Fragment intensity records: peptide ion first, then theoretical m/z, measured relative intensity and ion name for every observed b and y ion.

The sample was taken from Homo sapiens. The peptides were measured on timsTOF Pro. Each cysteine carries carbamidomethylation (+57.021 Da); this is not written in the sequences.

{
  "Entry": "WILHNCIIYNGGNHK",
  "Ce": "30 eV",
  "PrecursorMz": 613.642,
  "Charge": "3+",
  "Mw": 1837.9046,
  "Mz": [284.1717,300.1707,332.6819,395.1855,412.6972,413.2547,451.7276,455.2361,508.2696,512.2576,550.3137,626.3005,664.3344,664.3566,713.8359,770.3779,789.3638,824.3872,846.9068,902.4479,937.4713,1015.5320,1050.5553,1289.6056],
  "intensity": [40,13,29,40,38,31,18,37,29,33,33,100,29,42,48,31,65,34,18,22,51,11,22,14],
  "ann": ["y2","b2","b5++","y7++","b6++","b3","y8++","y4","y9++","y5","b4","y6","b10++","b5","y12++","y13++","y7","b6","b14++","y8","b7","y9","b8","y11"]
}

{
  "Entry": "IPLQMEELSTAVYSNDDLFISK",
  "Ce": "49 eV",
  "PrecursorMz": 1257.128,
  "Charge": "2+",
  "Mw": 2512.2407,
  "Mz": [452.2867,494.2973,583.3272,722.4083,841.4124,954.4965,1038.5103,1201.5735,1312.6818,1371.6791],
  "intensity": [40,87,94,36,64,50,59,61,49,100],
  "ann": ["b4","y4","b5","y6","b7","b8","y9","y10","b12","y12"]
}

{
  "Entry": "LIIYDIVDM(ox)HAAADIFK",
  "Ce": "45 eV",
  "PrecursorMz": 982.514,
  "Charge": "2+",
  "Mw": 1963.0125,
  "Mz": [227.1754,294.1812,340.2595,407.2653,503.3228,522.2922,593.3293,618.3497,664.3665,731.4338,735.4036,830.5022,872.4625,945.5292,1019.4979,1134.5248,1229.6234,1233.5933,1300.6606,1346.6772,1371.6978,1442.7349,1461.7042,1624.7676],
  "intensity": [100,27,49,36,35,37,20,34,29,58,33,23,31,18,42,23,27,12,26,19,11,13,17,13],
  "ann": ["b2","y2","b3","y3","b4","y4","y5","b5","y6","b6","y7","b7","y8","b8","y9","y10","b10","y11","b11","y12","b12","b13","y13","y14"]
}

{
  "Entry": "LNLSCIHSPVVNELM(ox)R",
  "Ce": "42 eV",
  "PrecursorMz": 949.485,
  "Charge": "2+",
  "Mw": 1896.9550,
  "Mz": [564.2810,588.2810,678.3239,777.3923,838.4240,925.4560,973.5135,1060.5455,1197.6045,1310.6885,1557.7512],
  "intensity": [100,69,77,63,85,21,40,40,63,58,45],
  "ann": ["y4","b5","y5","y6","b7","b8","y8","y9","y10","y11","y13"]
}

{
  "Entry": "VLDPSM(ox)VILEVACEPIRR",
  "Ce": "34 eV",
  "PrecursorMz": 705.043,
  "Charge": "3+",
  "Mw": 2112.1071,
  "Mz": [213.1598,328.1867,451.2373,500.7715,541.3569,565.2928,621.8348,659.3069,678.3768,727.9110,758.3753,801.4287,844.9448,893.4711,901.4672,950.9846,984.5435,1007.5266,1129.5782,1242.6624,1355.7463],
  "intensity": [51,27,41,21,21,32,54,6,57,41,6,39,47,88,14,100,16,35,38,22,31],
  "ann": ["b2","b3","y7++","y8++","y4","y9++","y10++","b6","y11++","y12++","b7","y13++","y14++","y15++","y7","y16++","b9","y17++","y9","y10","y11"]
}

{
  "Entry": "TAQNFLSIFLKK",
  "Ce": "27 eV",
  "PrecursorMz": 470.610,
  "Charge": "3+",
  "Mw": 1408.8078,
  "Mz": [275.2078,388.2918,415.1936,535.3602,562.2620,648.4443,735.4763,875.4622,1109.6718],
  "intensity": [67,26,100,63,30,96,38,29,28],
  "ann": ["y2","y3","b4","y4","b5","y5","y6","b8","y9"]
}

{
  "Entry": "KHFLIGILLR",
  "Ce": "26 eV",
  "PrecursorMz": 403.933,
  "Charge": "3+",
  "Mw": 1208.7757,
  "Mz": [288.2030,401.2871,413.2296,514.3712,526.3137,571.3926,684.4767,696.4191],
  "intensity": [72,33,47,47,52,100,50,42],
  "ann": ["y2","y3","b3","y4","b4","y5","y6","b6"]
}

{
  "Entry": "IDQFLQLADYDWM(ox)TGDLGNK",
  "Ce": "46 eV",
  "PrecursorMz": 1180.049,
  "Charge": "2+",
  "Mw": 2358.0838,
  "Mz": [261.1557,318.1772,357.1768,431.2613,504.2453,546.2882,603.3097,617.3293,704.3574,745.3879,851.3928,858.4720,929.5091,1037.4720,1044.5360,1152.4990,1207.5994,1315.5624,1322.6263,1501.6263,1614.7104],
  "intensity": [50,38,100,60,46,61,45,56,30,74,32,33,28,18,24,7,40,34,9,19,15],
  "ann": ["y2","y3","b3","y4","b4","y5","y6","b5","y7","b6","y8","b7","b8","y9","b9","y10","b10","y11","b11","y13","y14"]
}

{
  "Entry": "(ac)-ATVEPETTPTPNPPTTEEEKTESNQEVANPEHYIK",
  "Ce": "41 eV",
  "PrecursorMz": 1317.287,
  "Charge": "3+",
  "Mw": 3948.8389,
  "Mz": [260.1969,314.1711,443.2137,669.3090,786.4145,943.9658,971.4945,1441.7070,1540.2281,1582.7231],
  "intensity": [49,100,47,20,50,10,30,41,35,27],
  "ann": ["y2","b3","b4","b6","y6","y16++","y8","y12","y27++","b29++"]
}

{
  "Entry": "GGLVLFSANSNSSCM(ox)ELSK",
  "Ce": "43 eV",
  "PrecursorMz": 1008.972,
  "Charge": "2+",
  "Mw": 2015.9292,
  "Mz": [234.1448,327.2027,347.2289,440.2867,476.2715,587.3552,623.3069,674.3872,745.4243,783.3375,859.4672,870.3696,957.4016,1060.5422,1272.5195,1343.5566,1430.5886],
  "intensity": [57,100,77,85,61,77,33,54,23,58,48,53,32,26,10,26,26],
  "ann": ["y2","b4","y3","b5","y4","b6","y5","b7","b8","y6","b9","y7","y8","b11","y11","y12","y13"]
}

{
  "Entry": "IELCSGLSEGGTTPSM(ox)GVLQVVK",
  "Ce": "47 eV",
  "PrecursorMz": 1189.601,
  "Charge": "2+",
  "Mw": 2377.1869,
  "Mz": [516.2487,586.3923,603.2807,685.4607,742.4822,773.3862,860.4182,976.5496,989.4608,1046.4823,1073.6023,1204.5514,1332.7191,1389.7406],
  "intensity": [100,84,62,54,64,85,75,17,61,64,32,61,62,52],
  "ann": ["b4","y5","b5","y6","y7","b7","b8","y9","b9","b10","y10","b12","y13","y14"]
}